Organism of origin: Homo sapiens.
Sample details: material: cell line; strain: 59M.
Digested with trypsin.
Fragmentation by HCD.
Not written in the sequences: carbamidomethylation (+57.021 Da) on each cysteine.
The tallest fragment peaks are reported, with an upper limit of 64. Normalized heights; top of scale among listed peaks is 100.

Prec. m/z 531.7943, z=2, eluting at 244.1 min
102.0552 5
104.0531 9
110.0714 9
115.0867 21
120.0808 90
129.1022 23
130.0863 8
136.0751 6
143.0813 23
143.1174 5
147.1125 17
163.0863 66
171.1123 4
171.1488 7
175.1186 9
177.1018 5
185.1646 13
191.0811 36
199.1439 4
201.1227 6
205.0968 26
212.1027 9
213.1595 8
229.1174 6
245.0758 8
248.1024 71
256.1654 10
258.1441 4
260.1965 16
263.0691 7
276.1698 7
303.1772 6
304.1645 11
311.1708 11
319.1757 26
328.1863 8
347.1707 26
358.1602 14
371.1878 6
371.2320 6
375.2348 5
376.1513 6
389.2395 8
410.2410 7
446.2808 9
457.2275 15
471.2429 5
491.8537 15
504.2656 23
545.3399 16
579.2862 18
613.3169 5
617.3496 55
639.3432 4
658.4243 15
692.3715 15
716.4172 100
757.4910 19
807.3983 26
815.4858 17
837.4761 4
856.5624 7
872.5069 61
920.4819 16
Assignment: [Carbamyl]-FGVVLDEIK 99%
Mods: carbamylation on the N-terminus | Monoisotopic mass: 1061.5757 Da | Precursor mass error: -1.6 ppm | Backbone bonds with an ion: 8 of 8 | Protein's organism: Homo sapiens
Peak labels: imm E = 102.0552 | imm F = 120.0808 | y1-18 = 129.1022 | y1-17 = 130.0863 | y1 = 147.1125 | a1 = 163.0863 | VV-28 internal = 171.1488 | VL-28 internal = 185.1646 | b1 = 191.0811 | VV internal = 199.1439 | LD-28 internal = 201.1227 | VL internal = 213.1595 | LD internal = 229.1174 | DE internal = 245.0758 | b2 = 248.1024 | GVV internal = 256.1654 | y2 = 260.1965 | a3 = 319.1757 | VLD internal = 328.1863 | b3 = 347.1707 | LDE internal = 358.1602 | y3-18 = 371.2320 | y3 = 389.2395 | VLDE internal = 457.2275 | LDEI internal = 471.2429 | y4 = 504.2656 | y5 = 617.3496 | y6 = 716.4172 | y7 = 815.4858 | y8 = 872.5069
Probably mixed in: ASGLVPNVVVLVATVR, charge 3, m/z 531.99; its peaks: y1 = 175.1186 | y3 = 375.2348 | y5 = 545.3399 | b7 = 639.3432 | y6 = 658.4243 | y7 = 757.4910 | b9 = 837.4761 | y8 = 856.5624